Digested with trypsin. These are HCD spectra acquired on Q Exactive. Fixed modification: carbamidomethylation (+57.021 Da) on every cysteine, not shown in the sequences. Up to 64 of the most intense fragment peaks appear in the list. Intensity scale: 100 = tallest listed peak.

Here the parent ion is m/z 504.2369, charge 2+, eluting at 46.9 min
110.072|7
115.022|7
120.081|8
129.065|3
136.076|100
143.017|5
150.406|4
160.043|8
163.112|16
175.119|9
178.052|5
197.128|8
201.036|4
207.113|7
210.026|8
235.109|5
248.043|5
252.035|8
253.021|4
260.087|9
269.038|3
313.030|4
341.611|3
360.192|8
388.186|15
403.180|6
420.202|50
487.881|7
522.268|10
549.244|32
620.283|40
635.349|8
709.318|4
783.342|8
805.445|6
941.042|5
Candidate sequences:
1. [Gln->pyro-Glu]-QLYAEGGMR: probable
Chemical formula: C43H66N12O14S
Bonds covered: 5 of 8
Measured neutral mass: 1006.459 Da
Order not shown by the fragments: Q1-L2, G6-M8
Annotated peaks: 136.08: imm Y; 175.12: y1; 197.13: a2; 207.11: b2-H2O; 235.11: internal-YA; 360.19: a3; 388.19: b3; 403.18: y4-NH3; 420.20: y4; 549.24: y5; 620.28: y6; 783.34: y7